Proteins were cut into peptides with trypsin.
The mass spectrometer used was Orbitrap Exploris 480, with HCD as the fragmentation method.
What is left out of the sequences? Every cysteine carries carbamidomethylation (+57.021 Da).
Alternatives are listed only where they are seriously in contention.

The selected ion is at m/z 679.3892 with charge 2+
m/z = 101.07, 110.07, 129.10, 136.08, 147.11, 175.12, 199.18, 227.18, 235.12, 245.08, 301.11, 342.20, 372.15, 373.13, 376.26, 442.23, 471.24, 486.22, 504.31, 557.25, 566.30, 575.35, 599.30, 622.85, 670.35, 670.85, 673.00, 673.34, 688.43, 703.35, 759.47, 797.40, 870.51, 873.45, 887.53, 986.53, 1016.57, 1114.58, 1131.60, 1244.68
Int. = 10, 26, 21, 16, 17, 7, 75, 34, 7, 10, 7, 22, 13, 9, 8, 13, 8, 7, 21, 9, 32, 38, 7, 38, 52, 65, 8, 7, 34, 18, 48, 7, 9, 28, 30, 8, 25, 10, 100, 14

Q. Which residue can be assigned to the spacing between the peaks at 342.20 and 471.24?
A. The gap amounts to 129.04; the matching residue is glutamate (E) at residue mass 129.04.

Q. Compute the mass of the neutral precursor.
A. The calculation (m/z − 1.00728) × 2 returns 1356.764 Da.

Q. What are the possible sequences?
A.
1. ILDEQAIAGATKK - secure

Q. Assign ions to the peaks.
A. y11 1131.60, a2 199.18, y8 759.47, y12++ 622.85, y6 575.35, b2 227.18, y7 688.43, y11++ 566.30, y9 887.53, y10 1016.57, b3 342.20, y5 504.31, y1-H2O 129.10, y1 147.11, y12 1244.68, int EQAI 442.23, int DE 245.08, immonium Q 101.07, y11-NH3 1114.58, y9-NH3 870.51, int DEQ 373.13, y3 376.26, b4 471.24, b5 599.30, int LDEQ 486.22
Probable co-eluting peptide: DGQAIGIGAGQQSR, 2+, precursor 679.35. Ions: y1 175.12, b3 301.11, b4 372.15, y7 703.35, y9 873.45, y10 986.53